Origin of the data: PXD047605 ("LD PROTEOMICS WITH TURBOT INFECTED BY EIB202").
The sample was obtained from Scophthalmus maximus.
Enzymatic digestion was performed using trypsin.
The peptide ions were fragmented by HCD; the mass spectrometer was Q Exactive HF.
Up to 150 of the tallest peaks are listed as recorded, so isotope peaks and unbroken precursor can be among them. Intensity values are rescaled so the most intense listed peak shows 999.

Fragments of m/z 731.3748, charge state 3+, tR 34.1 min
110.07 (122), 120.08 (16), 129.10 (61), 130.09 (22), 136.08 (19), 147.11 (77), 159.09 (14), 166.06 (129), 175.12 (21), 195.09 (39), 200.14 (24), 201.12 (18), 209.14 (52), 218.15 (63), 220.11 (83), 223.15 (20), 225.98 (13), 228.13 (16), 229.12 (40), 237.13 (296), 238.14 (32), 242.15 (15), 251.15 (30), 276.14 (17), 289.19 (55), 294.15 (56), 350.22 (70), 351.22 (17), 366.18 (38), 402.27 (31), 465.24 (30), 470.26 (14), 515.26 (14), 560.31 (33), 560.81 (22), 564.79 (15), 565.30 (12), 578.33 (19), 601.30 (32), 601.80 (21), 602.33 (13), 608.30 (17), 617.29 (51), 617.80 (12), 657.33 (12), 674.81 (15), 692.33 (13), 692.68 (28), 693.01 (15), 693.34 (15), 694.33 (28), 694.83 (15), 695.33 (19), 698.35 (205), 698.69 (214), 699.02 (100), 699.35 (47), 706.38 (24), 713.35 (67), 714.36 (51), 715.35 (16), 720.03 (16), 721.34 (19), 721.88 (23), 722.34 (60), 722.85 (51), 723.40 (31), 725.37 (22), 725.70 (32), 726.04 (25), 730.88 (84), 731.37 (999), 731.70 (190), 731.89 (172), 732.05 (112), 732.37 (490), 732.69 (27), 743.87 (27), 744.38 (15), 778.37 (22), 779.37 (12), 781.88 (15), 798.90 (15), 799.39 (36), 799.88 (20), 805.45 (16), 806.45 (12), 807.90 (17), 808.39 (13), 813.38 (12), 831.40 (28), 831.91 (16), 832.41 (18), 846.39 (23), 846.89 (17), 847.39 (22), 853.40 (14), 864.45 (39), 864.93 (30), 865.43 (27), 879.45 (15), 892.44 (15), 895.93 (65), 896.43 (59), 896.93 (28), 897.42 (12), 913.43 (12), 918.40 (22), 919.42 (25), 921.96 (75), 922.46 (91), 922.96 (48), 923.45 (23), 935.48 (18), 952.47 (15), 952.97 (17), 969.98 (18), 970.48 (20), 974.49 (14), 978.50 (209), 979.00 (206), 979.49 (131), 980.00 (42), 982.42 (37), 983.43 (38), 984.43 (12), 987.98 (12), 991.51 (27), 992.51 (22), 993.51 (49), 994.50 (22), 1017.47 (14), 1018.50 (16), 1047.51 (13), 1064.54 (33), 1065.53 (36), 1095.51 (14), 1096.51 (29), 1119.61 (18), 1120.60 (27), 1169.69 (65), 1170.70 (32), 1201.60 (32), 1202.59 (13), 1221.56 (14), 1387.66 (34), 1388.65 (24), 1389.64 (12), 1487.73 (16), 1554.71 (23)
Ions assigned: 110.07 immonium H, 129.10 y1-H2O, 130.09 y1-NH3, 136.08 immonium Y, 147.11 y1, 200.14 y2-H2O, 201.12 y2-NH3, 209.14 a2, 218.15 y2, 223.15 int HL-CO, 228.13 int QV, 229.12 int LD, 237.13 b2, 238.14 b2 M+1, 242.15 int IQ, 251.15 int HL, 289.19 y3, 350.22 b3, 351.22 b3 M+1, 366.18 int HLD, 402.27 y4, 465.24 b4, 560.31 b5-H2O, 564.79 b10^2+, 565.30 b10^2+ M+1, 578.33 b5, 601.30 y11^2+, 601.80 y11^2+ M+1, 657.33 b12^2+, 694.33 y13^2+, 694.83 y13^2+ M+1, 695.33 y13^2+ M+2, 698.35 y19^3+, 698.69 y19^3+ M+1, 699.02 y19^3+ M+2, 699.35 y19^3+ M+3, 706.38 b6, 725.37 p-H2O^3+, 725.70 p-NH3^3+, 726.04 p-NH3^3+ M+1, 731.37 p^3+, 731.70 p^3+ M+1, 743.87 y14^2+, 798.90 y15-H2O^2+, 799.39 y15-NH3^2+, 799.88 y15-NH3^2+ M+1, 805.45 b7, 806.45 b7 M+1, 807.90 y15^2+, 831.40 b15^2+, 831.91 b15^2+ M+1, 832.41 b15^2+ M+2, 864.45 y16^2+, 879.45 y8, 895.93 b16^2+, 896.43 b16^2+ M+1, 896.93 b16^2+ M+2, 897.42 b16^2+ M+3, 913.43 y17-NH3^2+, 921.96 y17^2+, 922.46 y17^2+ M+1, 922.96 y17^2+ M+2, 923.45 y17^2+ M+3, 952.47 b17^2+, 952.97 b17^2+ M+1, 969.98 y18-NH3^2+, 970.48 y18-NH3^2+ M+1, 974.49 b9-NH3, 978.50 y18^2+, 979.00 y18^2+ M+1, 979.49 y18^2+ M+2, 980.00 y18^2+ M+3, 987.98 b18^2+, 991.51 b9, 992.51 b9 M+1, 993.51 y9, 994.50 y9 M+1, 1047.51 y10-NH3, 1064.54 y10, 1201.60 y11, 1387.66 y13, 1388.65 y13 M+1
Peptide call: VHLDIQVGEHANNYAEIAAK, 0.99
PTMs: none
Chemical formula: C96H150N28O31
Calculated monoisotopic mass: 2191.1022 Da
Mass error: +0.2 ppm
Intensity explained: 65%
Cleavages seen: 16 of 19
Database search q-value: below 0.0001
Species: Scophthalmus maximus
Precursor neutral mass: 2191.103 Da
Order not fixed by the main ion series: G8-E9, N13-A15